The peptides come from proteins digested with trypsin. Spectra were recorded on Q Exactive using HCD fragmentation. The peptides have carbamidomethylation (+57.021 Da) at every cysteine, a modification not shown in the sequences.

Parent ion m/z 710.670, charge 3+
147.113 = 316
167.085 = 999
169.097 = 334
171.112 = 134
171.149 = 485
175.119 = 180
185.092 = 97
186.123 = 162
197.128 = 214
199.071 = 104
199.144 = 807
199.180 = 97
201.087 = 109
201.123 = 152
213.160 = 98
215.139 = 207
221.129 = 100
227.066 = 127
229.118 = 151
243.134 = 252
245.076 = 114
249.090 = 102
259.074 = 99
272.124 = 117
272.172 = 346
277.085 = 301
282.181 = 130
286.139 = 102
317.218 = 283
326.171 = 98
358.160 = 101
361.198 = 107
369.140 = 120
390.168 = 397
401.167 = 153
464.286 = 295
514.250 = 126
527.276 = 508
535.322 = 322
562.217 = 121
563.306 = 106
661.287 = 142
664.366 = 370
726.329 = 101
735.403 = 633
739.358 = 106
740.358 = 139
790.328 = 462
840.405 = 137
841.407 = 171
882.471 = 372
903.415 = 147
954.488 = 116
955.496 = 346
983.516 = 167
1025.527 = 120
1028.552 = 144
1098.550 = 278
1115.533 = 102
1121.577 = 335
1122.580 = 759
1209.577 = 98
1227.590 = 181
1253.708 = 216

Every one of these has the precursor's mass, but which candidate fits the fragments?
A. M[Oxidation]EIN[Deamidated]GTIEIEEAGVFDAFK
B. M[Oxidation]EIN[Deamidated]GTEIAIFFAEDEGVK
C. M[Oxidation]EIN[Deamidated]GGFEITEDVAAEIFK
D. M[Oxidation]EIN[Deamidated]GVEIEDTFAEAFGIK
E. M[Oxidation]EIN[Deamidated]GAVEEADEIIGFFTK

D. b and y ion matches: 4 for A, 4 for B, 5 for C, 16 for D and 4 for E.

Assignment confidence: 95%
Marked peaks: 735.403 = y7; 790.328 = b7; 390.168 = b3; 882.471 = y8; 664.366 = y6; 535.322 = y5; 147.113 = y1; 277.085 = b2; 464.286 = y4; 317.218 = y3; 1098.550 = y10; 1227.590 = y11; 983.516 = y9; 401.167 = int. N[Deamidated]GVE; 903.415 = b8; 661.287 = b6; 562.217 = b5; 272.124 = int. N[Deamidated]GV; 249.090 = a2; 286.139 = int. IN[Deamidated]G; 726.329 = b7-CH4SO; 358.160 = int. EIN[Deamidated]; 259.074 = b2-H2O; 1209.577 = y11-H2O; 326.171 = b3-CH4SO